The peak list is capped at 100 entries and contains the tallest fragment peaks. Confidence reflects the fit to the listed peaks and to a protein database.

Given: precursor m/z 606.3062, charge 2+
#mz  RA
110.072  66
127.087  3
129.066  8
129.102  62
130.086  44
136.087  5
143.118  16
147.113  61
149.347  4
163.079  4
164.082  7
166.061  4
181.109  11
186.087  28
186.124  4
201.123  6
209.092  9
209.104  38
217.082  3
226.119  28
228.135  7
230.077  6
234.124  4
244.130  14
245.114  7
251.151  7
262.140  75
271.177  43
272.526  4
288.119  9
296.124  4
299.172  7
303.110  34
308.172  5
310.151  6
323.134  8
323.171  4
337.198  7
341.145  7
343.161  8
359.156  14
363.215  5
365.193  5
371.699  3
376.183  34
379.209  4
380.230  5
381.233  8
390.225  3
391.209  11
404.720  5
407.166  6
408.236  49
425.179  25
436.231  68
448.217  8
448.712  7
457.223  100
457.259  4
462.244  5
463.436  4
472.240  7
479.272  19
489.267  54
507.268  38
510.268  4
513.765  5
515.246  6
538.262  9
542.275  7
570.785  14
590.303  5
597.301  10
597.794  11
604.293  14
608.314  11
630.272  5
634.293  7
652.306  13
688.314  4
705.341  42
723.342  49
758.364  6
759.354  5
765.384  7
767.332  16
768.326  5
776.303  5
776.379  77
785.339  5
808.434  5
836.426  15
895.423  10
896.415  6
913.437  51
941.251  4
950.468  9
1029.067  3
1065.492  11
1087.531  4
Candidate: AGGIHATDLNDK
Estimated confidence: near certain
Modified residues: none
Molecular formula: C50H82N16O19
Mass error: +3.0 ppm
Bond coverage: 11 of 11
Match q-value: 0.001
Precursor neutral mass: 1210.598 Da
Peptide ends: one end was not made by the enzyme
Peak labels: y1 +K at 147.113; y2 +D at 262.140; y3 +N at 376.183; y4 +L at 489.267; y5 +D at 604.293; y6 +T at 705.341; y7 +A at 776.379; y8 +H at 913.437; y8++ at 457.223; y9++ +I at 513.765; y10++ +G at 542.275; y11++ +G at 570.785; b2 +AG at 129.066; b3 +G at 186.087; b4 +I at 299.172; b5 +H at 436.231; b6 +A at 507.268; b7 +T at 608.314; b8 +D at 723.342; b9 +L at 836.426; b10 +N at 950.468; b11 +D at 1065.492; y1-H2O at 129.102; y1-NH3 at 130.086; y2-H2O at 244.130; y2-NH3 at 245.114; y3-NH3 at 359.156; y4-NH3 at 472.240; y6-NH3 at 688.314; y7-H2O at 758.364; y7-NH3 at 759.354; y8-H2O at 895.423; y8-NH3 at 896.415; y8-H2O++ at 448.217; y8-NH3++ at 448.712; b7-H2O at 590.303; a4 at 271.177; a5 at 408.236; a6 at 479.272; a9 at 808.434; prec-H2O++ at 597.301; prec-NH3++ at 597.794; internal HA-CO at 181.109; internal HA at 209.104; internal TD at 217.082; internal LN at 228.135; internal ND at 230.077; internal IH at 251.151; internal ATD at 288.119; internal GIH at 308.172; internal HAT at 310.151; internal DLN at 343.161; internal GGIH at 365.193; internal GIHA at 379.209; internal HATD at 425.179; imm H at 110.072

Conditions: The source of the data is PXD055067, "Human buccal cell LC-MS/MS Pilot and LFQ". Sample origin: Homo sapiens. Pilot label-free proteomics of buccal cell lysates comparing patients with schizophrenia and matched healthy control subjects, to find easy-to-collect biomarkers. Buccal swab proteins were profiled by data-dependent nanoLC-MS/MS. TRIzol protein extraction from buccal cells, buffer exchange to ammonium bicarbonate, ethyl acetate detergent removal, Lys-C/trypsin digestion; nanoLC C18 EasySpray 2 h gradient, Q Exactive HF-X top20 DDA, label-free quantification. Enzymatic digestion was performed using trypsin. Acquired on Q Exactive HF-X with HCD.